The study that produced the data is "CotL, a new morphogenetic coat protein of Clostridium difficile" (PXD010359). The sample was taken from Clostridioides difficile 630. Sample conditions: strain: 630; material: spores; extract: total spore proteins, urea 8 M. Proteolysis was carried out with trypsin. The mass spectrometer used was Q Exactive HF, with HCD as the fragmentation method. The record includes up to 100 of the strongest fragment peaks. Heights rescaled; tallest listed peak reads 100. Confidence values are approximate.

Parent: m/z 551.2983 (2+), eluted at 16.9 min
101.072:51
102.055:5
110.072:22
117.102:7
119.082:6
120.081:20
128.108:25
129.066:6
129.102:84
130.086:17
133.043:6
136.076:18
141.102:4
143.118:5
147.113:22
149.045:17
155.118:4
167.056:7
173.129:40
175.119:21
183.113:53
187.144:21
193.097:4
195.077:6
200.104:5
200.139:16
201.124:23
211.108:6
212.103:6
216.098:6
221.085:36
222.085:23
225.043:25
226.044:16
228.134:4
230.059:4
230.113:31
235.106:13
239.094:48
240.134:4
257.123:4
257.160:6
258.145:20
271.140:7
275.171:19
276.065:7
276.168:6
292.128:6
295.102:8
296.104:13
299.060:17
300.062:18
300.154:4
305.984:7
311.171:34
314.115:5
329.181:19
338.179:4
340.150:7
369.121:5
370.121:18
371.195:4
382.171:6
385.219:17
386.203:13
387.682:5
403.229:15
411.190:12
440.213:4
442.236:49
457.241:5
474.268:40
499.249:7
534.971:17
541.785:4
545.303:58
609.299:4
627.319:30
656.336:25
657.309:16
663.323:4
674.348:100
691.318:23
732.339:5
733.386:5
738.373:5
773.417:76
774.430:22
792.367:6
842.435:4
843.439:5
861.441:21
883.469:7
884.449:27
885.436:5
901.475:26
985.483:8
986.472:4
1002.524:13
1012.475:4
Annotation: 147.113 y1 +K, 275.171 y2 +Q, 403.229 y3 +Q, 474.268 y4 +A, 545.303 y5 +A, 674.348 y6 +E, 773.417 y7 +V, 901.475 y8 +Q, 1002.524 y9 +T, 201.124 b2 +VT, 329.181 b3 +Q, 129.102 y1-H2O, 130.086 y1-NH3, 257.160 y2-H2O, 258.145 y2-NH3, 385.219 y3-H2O, 386.203 y3-NH3, 457.241 y4-NH3, 656.336 y6-H2O, 883.469 y8-H2O, 884.449 y8-NH3, 442.236 y8-H2O(2+), 183.113 b2-H2O, 311.171 b3-H2O, 173.129 a2, 200.104 internal-AQ, 200.139 internal-QV-CO, 212.103 internal-TQ-H2O, 228.134 internal-QV, 230.113 internal-TQ, 257.123 internal-QQ, 271.140 internal-AAQ, 300.154 internal-VEA, 371.195 internal-VEAA, 101.072 immonium Q, 102.055 immonium E
Assignment: VTQVEAAQQK (99%)
PTMs: none
Theoretical neutral mass: 1100.5826 Da
Precursor error: -0.5 ppm
Matched intensity: 57%
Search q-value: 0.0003
Protein match: Flagellar motor switch protein FliG (fliG, Q18CZ0)
Residues: 321-330
Stretches of unproven order: none